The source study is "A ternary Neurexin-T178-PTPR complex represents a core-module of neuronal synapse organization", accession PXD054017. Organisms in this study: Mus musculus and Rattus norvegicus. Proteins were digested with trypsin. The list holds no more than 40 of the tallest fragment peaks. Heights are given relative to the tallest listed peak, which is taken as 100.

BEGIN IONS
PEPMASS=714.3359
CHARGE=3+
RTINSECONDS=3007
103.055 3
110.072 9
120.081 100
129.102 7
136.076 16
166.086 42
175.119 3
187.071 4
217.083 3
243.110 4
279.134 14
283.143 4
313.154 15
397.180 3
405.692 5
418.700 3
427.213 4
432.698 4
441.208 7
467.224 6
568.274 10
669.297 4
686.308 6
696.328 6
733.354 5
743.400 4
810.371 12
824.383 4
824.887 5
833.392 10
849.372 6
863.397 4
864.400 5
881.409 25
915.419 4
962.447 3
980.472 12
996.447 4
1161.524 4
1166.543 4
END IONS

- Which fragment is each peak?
  y1 at 166.086, y2 at 313.154, y5 at 733.354, y9 at 1161.524, b2 at 217.083, b4 at 467.224, b5 at 568.274, b6 at 696.328, b7 at 810.371, b7++ at 405.692, b8 at 881.409, b8++ at 441.208, b9 at 980.472, b11 at 1166.543, b15++ at 833.392, b7-NH3++ at 397.180, b8-H2O at 863.397, b8-NH3++ at 432.698, b15-H2O++ at 824.383, b15-NH3++ at 824.887, internal GE at 187.071, internal QN at 243.110, imm. H at 110.072, imm. F at 120.081, imm. Y at 136.076

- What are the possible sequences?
  SELHTQNAVGENQKEYFF
Probability correct: 99%
Could also be: none in contention